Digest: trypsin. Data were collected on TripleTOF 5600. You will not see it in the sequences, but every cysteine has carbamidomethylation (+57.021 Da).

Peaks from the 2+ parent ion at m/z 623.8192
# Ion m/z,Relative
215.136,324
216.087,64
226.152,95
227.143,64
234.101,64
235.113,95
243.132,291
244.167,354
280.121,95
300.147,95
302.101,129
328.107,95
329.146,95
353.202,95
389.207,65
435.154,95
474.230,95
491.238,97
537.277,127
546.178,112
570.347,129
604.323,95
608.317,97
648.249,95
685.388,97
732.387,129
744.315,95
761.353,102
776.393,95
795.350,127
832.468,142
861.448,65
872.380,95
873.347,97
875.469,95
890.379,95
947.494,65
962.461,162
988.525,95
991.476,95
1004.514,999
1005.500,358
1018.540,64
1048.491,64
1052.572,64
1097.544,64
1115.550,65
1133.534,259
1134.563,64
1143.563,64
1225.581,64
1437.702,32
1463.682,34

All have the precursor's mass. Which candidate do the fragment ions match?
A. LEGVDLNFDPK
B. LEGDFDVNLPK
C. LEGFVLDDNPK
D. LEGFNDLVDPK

B.

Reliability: 99%
Marked peaks: 244.167 is y2 | 685.388 is y6 | 832.468 is y7 | 947.494 is y8 | 1004.514 is y9 | 1133.534 is y10 | 243.132 is b2 | 890.379 is b8 | 227.143 is y2-17 | 1115.550 is y10-18 | 872.380 is b8-18 | 873.347 is b8-17 | 215.136 is a2 | 302.101 is internal EGD | 329.146 is internal DVN | 435.154 is internal GDFD